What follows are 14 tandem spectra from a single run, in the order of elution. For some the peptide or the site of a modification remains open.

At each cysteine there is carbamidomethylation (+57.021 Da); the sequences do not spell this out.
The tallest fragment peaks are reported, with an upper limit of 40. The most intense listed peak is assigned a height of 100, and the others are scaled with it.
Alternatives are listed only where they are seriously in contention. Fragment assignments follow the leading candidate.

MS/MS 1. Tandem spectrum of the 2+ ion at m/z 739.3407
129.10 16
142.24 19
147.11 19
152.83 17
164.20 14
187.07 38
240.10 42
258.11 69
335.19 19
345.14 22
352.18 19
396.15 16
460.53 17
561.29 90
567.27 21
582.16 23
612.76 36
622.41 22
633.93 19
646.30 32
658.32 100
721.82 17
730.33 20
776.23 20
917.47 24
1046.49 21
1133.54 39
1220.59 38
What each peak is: y(1) +K (147.11), y(3) +TS (335.19), y(5) +PE (561.29), y(8) +NNK (917.47), y(9) +E (1046.49), y(10) +S (1133.54), y(10)++ (567.27), y(11) +S (1220.59), y(12)++ +A (646.30), b(2) +[+27.9949]-AS (187.07), b(3) +A (258.11), b(4) +S (345.14), y(1)-H2O (129.10), b(3)-H2O (240.10), precursor-H2O++ (730.33)
Leading candidate: [+27.9949]-ASASSENNKPETSK (prob. 0.70); else AS[+27.9949]ASSENNKPETSK (prob. 0.15)
The doubt is over which residue is modified.

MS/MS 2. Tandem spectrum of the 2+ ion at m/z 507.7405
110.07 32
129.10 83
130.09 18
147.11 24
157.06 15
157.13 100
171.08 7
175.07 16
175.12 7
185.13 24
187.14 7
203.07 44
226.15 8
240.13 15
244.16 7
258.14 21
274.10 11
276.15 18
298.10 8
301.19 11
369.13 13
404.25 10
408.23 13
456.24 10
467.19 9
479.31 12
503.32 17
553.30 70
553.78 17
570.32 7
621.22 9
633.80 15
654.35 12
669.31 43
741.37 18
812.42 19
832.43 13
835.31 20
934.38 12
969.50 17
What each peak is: y(1) +K (147.11), y(2) +P (244.16), y(4) +PS[+27.9949] (456.24), y(5) +P (553.30), y(6) +T (654.35), y(7) +S (741.37), y(8) +A (812.42), b(2) +SD (203.07), b(3) +A (274.10), y(1)-H2O (129.10), y(1)-NH3 (130.09), y(2)-H2O (226.15), a(2) (175.07)
Leading candidate: SDASTPPS[+27.9949]PK (prob. 0.90)
PTMs: formylation on S8; Chemical formula: C42H67N11O18; Precursor error: -0.1 ppm; Backbone bonds with an ion: 7 of 9

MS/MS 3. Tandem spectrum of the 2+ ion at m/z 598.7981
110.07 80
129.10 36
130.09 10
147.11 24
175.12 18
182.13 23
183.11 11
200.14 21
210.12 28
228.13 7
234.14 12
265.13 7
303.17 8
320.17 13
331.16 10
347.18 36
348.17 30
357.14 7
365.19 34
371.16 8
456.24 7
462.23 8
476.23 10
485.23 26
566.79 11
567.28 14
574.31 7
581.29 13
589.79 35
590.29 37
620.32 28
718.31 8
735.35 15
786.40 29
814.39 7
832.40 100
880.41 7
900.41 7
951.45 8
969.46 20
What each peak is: y(1) +K (147.11), y(2) +S (234.14), y(6) (620.32), y(8) +PD (832.40), y(9) +H (969.46), y(9)++ (485.23), b(2) +QV (228.13), b(3) +H (365.19), b(7) (735.35), y(1)-H2O (129.10), y(1)-NH3 (130.09), y(3)-H2O (331.16), y(8)-H2O (814.39), y(9)-H2O (951.45), y(9)-H2O++ (476.23), b(2)-H2O (210.12), b(3)-H2O (347.18), b(3)-NH3 (348.17), b(7)-NH3 (718.31), a(2) (200.14), precursor-H2O++ (589.79), precursor-NH3++ (590.29), internal-PDTG (371.16), imm. H (110.07)
Leading candidate: QVHPDTGIS[+27.9949]SK (prob. 0.80); else QVHPDT[+27.9949]GISSK (prob. 0.05)
The doubt is over which residue is modified.

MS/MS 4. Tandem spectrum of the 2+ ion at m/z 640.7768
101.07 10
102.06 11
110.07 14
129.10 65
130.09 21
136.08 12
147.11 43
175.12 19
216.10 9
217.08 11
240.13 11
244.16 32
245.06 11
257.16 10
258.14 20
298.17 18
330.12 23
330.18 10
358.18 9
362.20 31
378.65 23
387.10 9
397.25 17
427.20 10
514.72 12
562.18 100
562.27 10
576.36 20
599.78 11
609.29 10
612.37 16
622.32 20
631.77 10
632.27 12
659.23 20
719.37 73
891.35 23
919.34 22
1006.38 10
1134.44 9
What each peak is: y(1) +K (147.11), y(3) +SQ (362.20), y(5) +PY (622.32), y(6) +P (719.37), b(2) +M[+15.9949]D[-18.0106] (245.06), b(5) +STE (562.18), b(6) +P (659.23), b(8) +PY (919.34), b(9) +S (1006.38), b(10) +Q (1134.44), y(1)-H2O (129.10), y(1)-NH3 (130.09), y(2)-H2O (257.16), y(2)-NH3 (258.14), precursor-H2O++ (631.77), internal-SQ (216.10), internal-PPY (358.18), imm. Q (101.07), imm. E (102.06), imm. Y (136.08), precursor-H2O++ 13C (632.27)
Leading candidate: M[+15.9949]D[-18.0106]STEPPYSQK (prob. 0.80)

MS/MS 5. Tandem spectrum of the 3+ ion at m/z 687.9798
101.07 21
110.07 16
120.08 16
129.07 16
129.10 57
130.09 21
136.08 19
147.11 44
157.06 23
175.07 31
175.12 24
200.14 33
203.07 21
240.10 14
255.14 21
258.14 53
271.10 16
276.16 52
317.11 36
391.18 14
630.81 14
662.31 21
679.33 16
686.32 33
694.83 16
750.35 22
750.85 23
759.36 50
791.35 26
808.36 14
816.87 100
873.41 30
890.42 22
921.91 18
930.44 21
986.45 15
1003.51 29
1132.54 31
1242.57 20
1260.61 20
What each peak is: y(1) +K (147.11), y(2) +E (276.16), y(3) +D (391.18), y(5) +RD (662.31), y(6) +E (791.35), y(7) +V (890.42), y(8) +L (1003.51), y(9) +E (1132.54), y(10) +Q (1260.61), y(10)++ (630.81), y(11)++ +Q (694.83), y(12)++ +E (759.36), y(13)++ +D (816.87), y(14)++ +L (873.41), y(15)++ +N (930.44), b(2) +[+27.9949]-SS (203.07), b(3) +N (317.11), y(1)-H2O (129.10), y(1)-NH3 (130.09), y(2)-H2O (258.14), y(11)-NH3++ (686.32), y(12)-H2O++ (750.35), y(12)-NH3++ (750.85), y(13)-NH3++ (808.36), a(2) (175.07), imm. Q (101.07)
Leading candidate: [+27.9949]-SSNLDEQQELVERDDEK (prob. 0.60); else SS[+27.9949]NLDEQQELVERDDEK (prob. 0.15); else S[+27.9949]SNLDEQQELVERDDEK (prob. 0.15)
The doubt is over which residue is modified.

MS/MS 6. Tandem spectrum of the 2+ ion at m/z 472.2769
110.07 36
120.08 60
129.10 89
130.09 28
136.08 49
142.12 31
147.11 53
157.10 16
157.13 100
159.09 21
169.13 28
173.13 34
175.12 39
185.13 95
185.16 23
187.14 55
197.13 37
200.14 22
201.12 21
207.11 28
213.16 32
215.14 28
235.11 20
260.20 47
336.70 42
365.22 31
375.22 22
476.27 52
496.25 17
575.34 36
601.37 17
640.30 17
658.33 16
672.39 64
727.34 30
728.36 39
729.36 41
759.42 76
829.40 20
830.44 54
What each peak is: y(1) +K (147.11), y(3) +LS[+27.9949] (375.22), y(4) +T (476.27), y(5) +V (575.34), y(6) +P (672.39), y(6)++ (336.70), y(7) +S (759.42), b(2) +LA (185.13), y(1)-H2O (129.10), y(1)-NH3 (130.09), a(2) (157.13)
Leading candidate: LASPVTLS[+27.9949]K (prob. 0.85)
PTMs: formylation on S8; Chemical formula: C42H74N10O14; Precursor error: +0.7 ppm; Backbone bonds with an ion: 6 of 8

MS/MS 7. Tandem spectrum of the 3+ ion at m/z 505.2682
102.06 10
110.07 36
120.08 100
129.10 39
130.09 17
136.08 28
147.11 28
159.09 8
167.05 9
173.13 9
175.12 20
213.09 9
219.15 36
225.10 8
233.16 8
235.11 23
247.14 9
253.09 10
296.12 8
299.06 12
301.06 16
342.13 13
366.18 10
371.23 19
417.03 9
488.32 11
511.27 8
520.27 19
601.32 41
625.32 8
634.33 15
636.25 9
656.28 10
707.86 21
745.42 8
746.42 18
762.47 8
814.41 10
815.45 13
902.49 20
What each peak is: y(1) +K (147.11), y(5) (601.32), y(7) +TL (815.45), y(8) +S (902.49), y(9)++ +H (520.27), y(11)++ +LD (634.33), y(12)++ +F (707.86), b(2) +VF (247.14), y(1)-H2O (129.10), y(1)-NH3 (130.09), y(3)-H2O (371.23), y(9)-H2O++ (511.27), y(11)-H2O++ (625.32), a(2) (219.15), internal-PD (213.09), internal-HS (225.10), internal-DH (253.09), internal-PDT[+27.9949] (342.13), internal-LDH (366.18), imm. H (110.07), imm. F (120.08)
Leading candidate: VFLDHSTLPDT[+27.9949]LK (prob. 0.85)
PTMs: formylation on T11; Chemical formula: C69H108N16O22; Precursor error: +0.2 ppm; Backbone bonds with an ion: 7 of 12

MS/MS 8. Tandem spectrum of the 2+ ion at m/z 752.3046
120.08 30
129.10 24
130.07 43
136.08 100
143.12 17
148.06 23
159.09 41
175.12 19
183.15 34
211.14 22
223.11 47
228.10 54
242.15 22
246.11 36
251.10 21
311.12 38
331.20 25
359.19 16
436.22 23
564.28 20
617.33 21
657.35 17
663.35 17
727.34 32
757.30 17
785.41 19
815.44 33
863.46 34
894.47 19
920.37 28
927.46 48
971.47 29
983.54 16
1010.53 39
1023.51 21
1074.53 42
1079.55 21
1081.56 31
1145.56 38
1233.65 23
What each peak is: y(1) +E (148.06), y(2) +Y (311.12), b(6) (757.30), b(7) +Y (920.37), imm. Y (136.08), imm. W (159.09)
Leading candidate: TM[+15.9949]GHQWYWSYE (prob. 0.45); else TMGHQW[+15.9949]YWSYE (prob. 0.15)
The doubt is over which residue is modified.

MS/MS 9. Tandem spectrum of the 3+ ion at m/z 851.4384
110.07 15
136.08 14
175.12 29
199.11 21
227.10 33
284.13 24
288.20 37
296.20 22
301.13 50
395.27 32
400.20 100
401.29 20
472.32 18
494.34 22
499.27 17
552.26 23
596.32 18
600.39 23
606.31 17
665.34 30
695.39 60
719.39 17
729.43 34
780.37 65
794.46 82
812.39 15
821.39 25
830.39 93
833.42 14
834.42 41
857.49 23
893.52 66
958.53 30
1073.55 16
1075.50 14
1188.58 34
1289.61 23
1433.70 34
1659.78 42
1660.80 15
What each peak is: y(1) +R (175.12), y(2) +L (288.20), y(3) +I (401.29), y(4) +A (472.32), y(5) +Q (600.39), y(6) +E (729.43), y(7) +Q (857.49), y(8) +T (958.53), y(9) +D (1073.55), y(10) +S[+27.9949] (1188.58), y(13) +GST (1433.70), y(15) +PE (1659.78), y(15)++ (830.39), b(2) +YH (301.13), b(3) +V (400.20), b(5) +PV (596.32), b(6) +V (695.39), b(7) +V (794.46), b(8) +V (893.52), y(15)-H2O++ (821.39), internal-PE-CO (199.11), internal-PE (227.10), internal-PEG (284.13), internal-VPV (296.20), internal-VPVV (395.27), internal-PVVVV (494.34), imm. H (110.07), imm. Y (136.08)
Leading candidate: YHVPVVVVPEGSTS[+27.9949]DTQEQAILR (prob. 0.85)
PTMs: formylation on S14; Chemical formula: C112H178N30O38; Precursor error: +0.6 ppm; Backbone bonds with an ion: 17 of 22

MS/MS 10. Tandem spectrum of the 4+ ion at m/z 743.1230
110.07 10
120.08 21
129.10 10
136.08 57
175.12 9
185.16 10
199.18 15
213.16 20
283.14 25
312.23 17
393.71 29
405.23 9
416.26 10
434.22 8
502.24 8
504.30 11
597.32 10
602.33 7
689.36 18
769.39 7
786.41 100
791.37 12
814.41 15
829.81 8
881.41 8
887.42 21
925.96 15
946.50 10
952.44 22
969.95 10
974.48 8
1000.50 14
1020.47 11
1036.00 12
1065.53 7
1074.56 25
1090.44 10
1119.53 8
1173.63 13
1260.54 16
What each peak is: y(1) +R (175.12), y(3) +QI (416.26), y(5) +AD (602.33), y(6) +S (689.36), y(7) +P (786.41), y(7)++ (393.71), y(17)++ (925.96), b(4) (405.23), b(5) +V (504.30), b(10) (1020.47), b(11) +V (1119.53), b(20)++ (1036.00), y(7)-NH3 (769.39), internal-LV-CO (185.16), internal-LV (213.16), internal-PFWA (502.24), imm. H (110.07), imm. F (120.08)
Leading candidate: GPHLVQS[+27.9949]DGTVPFWAHAGNAIPSADQIR (prob. 0.25); else GPHLVQSDGT[+27.9949]VPFWAHAGNAIPSADQIR (prob. 0.15)
The doubt is over which residue is modified.

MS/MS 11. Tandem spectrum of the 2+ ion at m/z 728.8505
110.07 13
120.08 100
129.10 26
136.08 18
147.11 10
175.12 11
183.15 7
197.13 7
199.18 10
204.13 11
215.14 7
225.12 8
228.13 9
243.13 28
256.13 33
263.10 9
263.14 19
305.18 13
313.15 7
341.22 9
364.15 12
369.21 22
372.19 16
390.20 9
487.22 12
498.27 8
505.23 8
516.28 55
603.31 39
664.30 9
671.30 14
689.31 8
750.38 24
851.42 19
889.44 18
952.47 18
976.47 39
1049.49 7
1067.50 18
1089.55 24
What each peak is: y(1) +K (147.11), y(2) +G (204.13), y(3) +T (305.18), y(5) +PN (516.28), y(6) +S (603.31), y(7) +F (750.38), y(8) +T (851.42), y(9) +T (952.47), y(10) +D (1067.50), b(2) +[+27.9949]-LT (243.13), b(3) +F (390.20), b(4) +D (505.23), y(1)-H2O (129.10), y(5)-H2O (498.27), y(10)-H2O (1049.49), b(2)-H2O (225.12), b(3)-H2O (372.19), b(4)-H2O (487.22), a(2) (215.14), internal-FD (263.10), internal-PNT (313.15), internal-TFD (364.15), imm. F (120.08)
Leading candidate: [+27.9949]-LTFDTTFSPNTGK (prob. 0.75); else LT[+27.9949]FDTTFSPNTGK (prob. 0.10)
The doubt is over which residue is modified.

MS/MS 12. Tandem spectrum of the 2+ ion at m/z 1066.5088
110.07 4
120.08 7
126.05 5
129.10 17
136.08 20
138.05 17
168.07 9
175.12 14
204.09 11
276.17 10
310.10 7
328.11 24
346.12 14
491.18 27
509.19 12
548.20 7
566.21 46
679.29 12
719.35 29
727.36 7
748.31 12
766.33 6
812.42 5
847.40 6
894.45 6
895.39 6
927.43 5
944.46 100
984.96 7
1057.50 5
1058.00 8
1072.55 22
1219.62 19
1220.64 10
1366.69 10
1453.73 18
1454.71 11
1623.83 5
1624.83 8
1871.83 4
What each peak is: y(1) +R (175.12), y(6) (719.35), y(7) +Q (847.40), y(8) +P (944.46), y(9) +K (1072.55), y(10) +F (1219.62), y(11) +F (1366.69), y(12) +S (1453.73), y(12)++ (727.36), y(14) +GL (1623.83), y(14)++ (812.42), b(3) +[+27.9949]-ETS (346.12), b(4) +Y (509.19), b(5) +G (566.21), b(6) +L (679.29), b(7) +S (766.33), y(8)-NH3 (927.43), b(3)-H2O (328.11), b(4)-H2O (491.18), b(5)-H2O (548.20), b(8)-H2O (895.39), precursor-H2O++ (1057.50), precursor-NH3++ (1058.00), internal-FK (276.17), imm. F (120.08), imm. Y (136.08), y(14) 13C (1624.83)
Leading candidate: [+27.9949]-ETSYGLSFFKPQPGNFER (prob. 0.85)
PTMs: formylation on the N-terminus; Chemical formula: C98H138N24O30; Precursor error: +0.9 ppm; Backbone bonds with an ion: 11 of 17

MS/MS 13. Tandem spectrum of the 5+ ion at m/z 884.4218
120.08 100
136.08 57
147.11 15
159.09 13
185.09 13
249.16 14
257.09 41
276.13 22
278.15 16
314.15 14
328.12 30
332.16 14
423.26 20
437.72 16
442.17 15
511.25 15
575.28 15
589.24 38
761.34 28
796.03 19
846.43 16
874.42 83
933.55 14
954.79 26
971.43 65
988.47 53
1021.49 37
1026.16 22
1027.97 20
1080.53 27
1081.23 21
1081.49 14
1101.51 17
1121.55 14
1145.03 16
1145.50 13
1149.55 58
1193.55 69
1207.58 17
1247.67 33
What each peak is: y(1) +K (147.11), y(19)++ (1080.53), y(25)+++ (954.79), y(26)+++ +T (988.47), y(27)+++ +L (1026.16), b(2) +[+27.9949]-NN (257.09), b(3) +A (328.12), b(4) +N (442.17), b(5) +F (589.24), internal-FLSY (511.25), imm. F (120.08), imm. Y (136.08), imm. W (159.09)
Leading candidate: [+27.9949]-NNANFLSYNIYLTGWDESQANHFAVHHDEEKDVITGLK (prob. 0.40)

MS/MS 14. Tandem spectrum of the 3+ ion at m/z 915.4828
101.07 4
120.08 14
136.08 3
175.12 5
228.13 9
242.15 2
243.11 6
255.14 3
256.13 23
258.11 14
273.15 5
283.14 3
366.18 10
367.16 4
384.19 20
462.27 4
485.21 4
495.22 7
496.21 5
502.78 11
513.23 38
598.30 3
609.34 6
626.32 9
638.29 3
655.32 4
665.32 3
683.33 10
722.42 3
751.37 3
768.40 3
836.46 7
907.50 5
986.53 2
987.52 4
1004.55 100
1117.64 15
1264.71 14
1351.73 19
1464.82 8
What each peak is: y(1) +R (175.12), y(4) +SSL (462.27), y(5) +F (609.34), y(6) +L (722.42), y(7) +N (836.46), y(8) +A (907.50), y(9) +P (1004.55), y(9)++ (502.78), y(10) +L (1117.64), y(11) +F (1264.71), y(12) +S (1351.73), y(13) +L (1464.82), b(2) +[+27.9949]-NL (256.13), b(3) +Q (384.19), b(4) +E (513.23), b(5) +L (626.32), b(6) +G (683.33), y(9)-NH3 (987.52), b(3)-H2O (366.18), b(3)-NH3 (367.16), b(4)-H2O (495.22), b(4)-NH3 (496.21), b(6)-H2O (665.32), a(2) (228.13), internal-LQ (242.15), internal-NQ (243.11), internal-QE (258.11), internal-PAN (283.14), internal-NQNQ (485.21), imm. Q (101.07), imm. F (120.08)
Leading candidate: [+27.9949]-NLQELGLNQNQLSFLPANLFSSLR (prob. 0.85)
PTMs: formylation on the N-terminus; Chemical formula: C122H194N34O38; Precursor error: -1.0 ppm; Backbone bonds with an ion: 16 of 23

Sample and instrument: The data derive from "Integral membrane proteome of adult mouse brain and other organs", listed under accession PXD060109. Origin (species): Mus musculus. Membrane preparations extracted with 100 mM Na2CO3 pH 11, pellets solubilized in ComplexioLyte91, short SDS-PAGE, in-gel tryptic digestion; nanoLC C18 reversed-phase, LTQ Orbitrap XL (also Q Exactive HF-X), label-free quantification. Sample details: genotype: wild type; material: spleen; extract: integral membrane fraction (carbonate-extracted); time: adult. Enzyme: trypsin.